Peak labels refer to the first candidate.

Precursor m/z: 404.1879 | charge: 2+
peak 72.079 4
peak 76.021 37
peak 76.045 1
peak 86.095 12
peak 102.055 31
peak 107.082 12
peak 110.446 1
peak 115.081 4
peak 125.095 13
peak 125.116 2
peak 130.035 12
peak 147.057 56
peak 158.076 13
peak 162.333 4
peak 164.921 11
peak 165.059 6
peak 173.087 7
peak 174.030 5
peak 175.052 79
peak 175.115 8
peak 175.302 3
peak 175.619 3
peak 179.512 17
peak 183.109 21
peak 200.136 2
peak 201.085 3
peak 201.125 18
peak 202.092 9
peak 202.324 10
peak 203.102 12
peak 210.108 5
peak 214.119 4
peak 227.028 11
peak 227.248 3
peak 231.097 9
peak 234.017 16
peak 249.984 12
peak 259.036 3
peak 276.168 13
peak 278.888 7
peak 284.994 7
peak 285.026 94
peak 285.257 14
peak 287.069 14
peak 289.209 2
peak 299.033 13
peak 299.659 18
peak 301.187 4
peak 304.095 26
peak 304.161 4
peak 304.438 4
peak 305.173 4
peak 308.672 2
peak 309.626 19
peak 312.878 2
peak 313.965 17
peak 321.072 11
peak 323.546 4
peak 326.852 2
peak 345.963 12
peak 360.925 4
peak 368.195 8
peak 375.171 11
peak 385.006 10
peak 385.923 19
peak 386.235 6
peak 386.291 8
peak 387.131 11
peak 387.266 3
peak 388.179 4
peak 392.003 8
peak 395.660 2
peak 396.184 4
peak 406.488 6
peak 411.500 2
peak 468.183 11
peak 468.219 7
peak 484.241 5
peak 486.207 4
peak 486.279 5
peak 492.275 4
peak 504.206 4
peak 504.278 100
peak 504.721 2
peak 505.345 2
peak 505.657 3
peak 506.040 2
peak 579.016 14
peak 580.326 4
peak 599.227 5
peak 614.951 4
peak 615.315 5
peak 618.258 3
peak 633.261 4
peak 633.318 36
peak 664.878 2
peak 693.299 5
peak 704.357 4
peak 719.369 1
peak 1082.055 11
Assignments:
72.079  Imm-V
76.021  a_1
102.055  Imm-E
147.057  a_2
175.052  b_2
304.095  b_3
304.161  y_2
388.179  y_3-NH3
486.207  b_5-H2O
504.206  b_5
504.278  y_4
615.315  y_5-H2O
633.261  b_6
633.318  y_5
704.357  y_6
Shortlist:
* CAEVTER [probable, 95%]
Mods: none; Molecular formula: C31H54N10O13S; Theoretical neutral mass: 806.3593 Da; Precursor error: +2.5 ppm; Backbone bonds with an ion: 5 of 6; Measured neutral mass: 806.361 Da; Residues whose order the peaks leave open: V4-T5

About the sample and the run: Taxon: Morus alba. Sample details: material: suspension culture cells; extract: total protein, phenol extraction, tryptic digest. enzyme=trypsin. Fragment spectra were generated by CID and measured on 6550 iFunnel Q-TOF LC/MS.